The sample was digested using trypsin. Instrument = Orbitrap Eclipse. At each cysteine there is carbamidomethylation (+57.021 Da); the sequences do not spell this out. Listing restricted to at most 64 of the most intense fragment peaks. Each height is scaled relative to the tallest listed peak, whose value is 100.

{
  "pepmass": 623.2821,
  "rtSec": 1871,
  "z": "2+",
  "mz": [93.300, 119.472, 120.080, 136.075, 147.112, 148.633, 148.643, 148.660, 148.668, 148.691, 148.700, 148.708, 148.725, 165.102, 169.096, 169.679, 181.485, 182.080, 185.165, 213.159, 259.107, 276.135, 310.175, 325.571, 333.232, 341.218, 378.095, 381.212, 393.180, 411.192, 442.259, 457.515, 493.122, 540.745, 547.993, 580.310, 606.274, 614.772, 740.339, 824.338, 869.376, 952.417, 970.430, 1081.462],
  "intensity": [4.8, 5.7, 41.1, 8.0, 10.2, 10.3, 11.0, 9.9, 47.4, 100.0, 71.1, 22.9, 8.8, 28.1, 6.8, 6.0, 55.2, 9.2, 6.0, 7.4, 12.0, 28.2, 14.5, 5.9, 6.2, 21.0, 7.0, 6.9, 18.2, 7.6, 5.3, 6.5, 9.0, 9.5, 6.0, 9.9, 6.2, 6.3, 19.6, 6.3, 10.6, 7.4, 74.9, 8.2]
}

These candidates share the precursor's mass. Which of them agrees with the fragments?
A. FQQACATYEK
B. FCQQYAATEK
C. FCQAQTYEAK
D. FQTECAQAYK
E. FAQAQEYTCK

Option D: FQTECAQAYK.

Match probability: 99%
Labelled peaks:
147.112: y_1
310.175: y_2
381.212: y_3
580.310: y_5
740.339: y_6
869.376: y_7
970.430: y_8
276.135: b_2
952.417: y_8-H2O
540.745: y_9-H2O++
259.107: b_2-NH3
614.772: precursor-NH3++
120.080: immonium F
136.075: immonium Y